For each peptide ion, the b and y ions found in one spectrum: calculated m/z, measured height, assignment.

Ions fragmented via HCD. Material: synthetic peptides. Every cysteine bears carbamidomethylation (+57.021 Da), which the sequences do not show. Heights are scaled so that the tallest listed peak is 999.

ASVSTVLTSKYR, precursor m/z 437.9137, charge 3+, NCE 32
159.0764[180] b2
175.1190[180] y1
327.6821[50] y5++
338.1823[90] y2
345.1768[10] b4
384.2242[170] y6++
433.7584[130] y7++
466.2773[80] y3
484.2822[90] y8++
527.7982[320] y9++
553.3093[340] y4
577.3324[50] y10++
620.8484[10] y11++
654.3569[929] y5
767.4410[999] y6
866.5094[340] y7
967.5571[120] y8
1054.5891[160] y9

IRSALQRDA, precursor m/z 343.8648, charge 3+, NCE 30
179.1159[20] b3++
205.0819[40] y2
214.6344[10] b4++
270.1924[90] b2
301.6665[10] y5++
357.2245[260] b3
361.1830[220] y3
413.2563[20] b7++
428.2616[999] b4
458.7516[110] y8++
470.7698[30] b8++
489.2416[829] y4
541.3456[90] b5
602.3256[90] y5

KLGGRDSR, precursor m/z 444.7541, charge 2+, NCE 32
175.1190[210] y1
242.1863[20] b2
262.1510[999] y2
324.1646[40] y6++
377.1779[30] y3
380.7067[60] y7++
512.3303[30] b5
627.3573[669] b6
647.3220[100] y6
714.3893[30] b7
760.4060[40] y7

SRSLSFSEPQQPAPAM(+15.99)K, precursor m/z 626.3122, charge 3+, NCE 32
147.1128[40] y1
231.6227[20] y4++
244.1404[20] b2
294.1482[80] y2
315.6676[130] y6++
331.1725[10] b3
365.1853[40] y3
443.7262[10] y8++
447.7194[20] b8++
462.2381[599] y4
492.2526[270] y9++
496.2458[30] b9++
531.2885[80] b5
533.2752[90] y5
560.2751[40] b10++
624.3044[60] b11++
630.3279[869] y6
678.3569[190] b6
758.3865[50] y7
765.3890[150] b7
886.4451[20] y8
894.4316[999] b8
895.4487[400] y16++
983.4979[80] y9
991.4843[20] b9
1119.5430[110] b10
1247.6014[60] b11

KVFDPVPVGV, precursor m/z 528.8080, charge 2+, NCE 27
118.0863[110] y1
175.1077[430] y2
228.1707[10] b2
274.1761[50] y3
343.6972[30] b6++
371.2289[679] y4
375.2391[40] b3
392.2236[80] b7++
490.2660[170] b4
567.3501[20] y6
587.3188[60] b5
686.3872[999] b6
783.4399[20] b7
882.5084[350] b8
939.5298[110] b9

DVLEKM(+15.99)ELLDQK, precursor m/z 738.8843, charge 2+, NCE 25
147.1128[160] y1
215.1026[270] b2
275.1714[999] y2
328.1867[210] b3
390.1983[340] y3
457.2293[180] b4
503.2824[180] y4
510.7733[90] y8++
544.2888[20] b9++
575.2946[180] y9++
585.3243[40] b5
601.8023[20] b10++
616.3665[120] y5
631.8367[719] y10++
681.3708[320] y11++
732.3597[70] b6
745.4091[130] y6
861.4022[90] b7
892.4445[260] y7
974.4863[170] b8
1020.5394[230] y8
1087.5704[230] b9
1149.5820[210] y9
1202.5973[739] b10
1262.6660[100] y10
1330.6559[90] b11

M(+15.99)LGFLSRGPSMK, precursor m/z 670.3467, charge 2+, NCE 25
261.1267[500] b2
762.3927[500] y7
875.4767[500] y8
1079.5667[999] y10

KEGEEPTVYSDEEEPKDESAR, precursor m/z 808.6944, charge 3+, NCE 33
175.1190[140] y1
246.1561[30] y2
258.1448[90] b2
315.1663[30] b3
333.1881[150] y3
353.1799[60] y6++
386.1796[20] b7++
401.7063[579] y7++
435.7138[20] b8++
444.2089[100] b4
462.2307[350] y4
466.2276[20] y8++
517.2455[20] b9++
530.7489[50] y9++
560.7615[10] b10++
573.2515[250] b5
577.2576[350] y5
595.2702[160] y10++
618.2750[30] b11++
652.7837[70] y11++
670.3043[20] b6
696.2997[140] y12++
705.3526[140] y6
747.3176[10] b13++
771.3519[140] b7
777.8314[200] y13++
802.4053[999] y7
827.3655[100] y14++
870.4203[320] b8
877.8894[50] y15++
926.4158[360] y16++
931.4479[200] y8
981.9262[70] b17++
990.9371[20] y17++
1033.4836[90] b9
1060.4906[120] y9
1083.9691[60] y19++
1120.5157[20] b10
1148.4904[40] y20++
1189.5331[90] y10
1235.5426[50] b11
1304.5601[60] y11
1364.5852[20] b12
1391.5922[130] y12
1493.6278[10] b13
1554.6554[50] y13

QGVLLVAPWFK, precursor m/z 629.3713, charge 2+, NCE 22
147.1128[50] y1
186.0873[120] b2
285.1557[669] b3
294.1812[40] y2
398.2398[200] b4
430.7551[20] y7++
480.2605[20] y3
487.2971[40] y8++
511.3239[190] b5
536.8313[20] y9++
577.3133[470] y4
610.3923[160] b6
648.3504[819] y5
681.4294[120] b7
747.4188[999] y6
860.5029[539] y7
964.5615[10] b9
973.5870[619] y8
1072.6554[80] y9
1111.6299[20] b10
1129.6769[40] y10

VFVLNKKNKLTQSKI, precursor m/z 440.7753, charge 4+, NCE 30
132.1019[270] y1
247.1441[480] b2
260.1969[90] y2
347.2289[80] y3
434.6015[70] y11+++
466.2822[60] y8++
472.2898[340] b8++
475.2875[40] y4
505.3190[979] y13+++
530.3297[70] y9++
554.3418[999] y14+++
576.3351[310] y5
594.3771[160] y10++
651.3986[519] y11++
689.4192[100] y6
701.4344[250] b6
707.9407[779] y12++
757.4749[150] y13++
817.5142[30] y7
931.5571[40] y8
1059.6521[50] y9